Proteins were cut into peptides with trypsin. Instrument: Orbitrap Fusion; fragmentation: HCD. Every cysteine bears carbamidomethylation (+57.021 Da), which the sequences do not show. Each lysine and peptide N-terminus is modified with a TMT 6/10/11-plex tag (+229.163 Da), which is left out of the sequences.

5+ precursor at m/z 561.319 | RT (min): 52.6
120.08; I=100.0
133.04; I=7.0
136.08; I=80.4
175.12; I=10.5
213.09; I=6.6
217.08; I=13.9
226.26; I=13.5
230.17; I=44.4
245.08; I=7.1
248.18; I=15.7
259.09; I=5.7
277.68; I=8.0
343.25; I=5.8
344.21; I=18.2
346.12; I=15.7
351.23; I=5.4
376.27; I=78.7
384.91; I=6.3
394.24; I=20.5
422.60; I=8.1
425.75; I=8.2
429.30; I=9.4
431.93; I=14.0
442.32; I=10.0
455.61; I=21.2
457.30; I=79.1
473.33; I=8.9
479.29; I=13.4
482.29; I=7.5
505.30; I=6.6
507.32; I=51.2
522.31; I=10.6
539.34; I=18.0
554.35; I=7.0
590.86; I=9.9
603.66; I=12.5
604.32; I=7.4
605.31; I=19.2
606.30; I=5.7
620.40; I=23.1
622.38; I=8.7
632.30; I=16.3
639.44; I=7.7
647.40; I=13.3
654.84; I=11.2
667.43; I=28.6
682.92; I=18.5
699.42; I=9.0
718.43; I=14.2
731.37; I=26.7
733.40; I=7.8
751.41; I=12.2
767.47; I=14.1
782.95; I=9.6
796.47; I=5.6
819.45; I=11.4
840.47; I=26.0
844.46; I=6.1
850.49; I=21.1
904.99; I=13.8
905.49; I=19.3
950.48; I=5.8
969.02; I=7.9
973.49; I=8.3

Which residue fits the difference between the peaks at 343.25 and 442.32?
With a residue mass of 99.07, valine (V) matches the gap of 99.07.

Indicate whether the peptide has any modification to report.
The answer is no.

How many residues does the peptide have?
18 amino acid residues.

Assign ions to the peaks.
120.08 is immonium F, 217.08 is ED-CO internal, 230.17 is whole tag, 245.08 is ED internal, 343.25 is b1, 351.23 is b5(3+), 376.27 is y1, 394.24 is b6(3+), 431.93 is b7(3+), 442.32 is b2, 455.61 is b8(3+), 479.29 is b9(3+), 507.32 is y2, 522.31 is b10(3+), 590.86 is b6(2+), 603.66 is b12(3+), 620.40 is y3, 647.40 is b7(2+), 682.92 is b8(2+), 718.43 is b9(2+), 767.47 is y4, 782.95 is b10(2+), 840.47 is b11(2+), 904.99 is b12(2+), 905.49 is b12(2+) 13C, 969.02 is b13(2+)

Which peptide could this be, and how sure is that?
LVHDKELAAEDEQVFLMK (very high)

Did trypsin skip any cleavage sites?
Yes, 1: after K5.

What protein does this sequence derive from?
Cytoplasmic dynein 1 light intermediate chain 2 (DYNC1LI2, O43237), residues 348 to 365.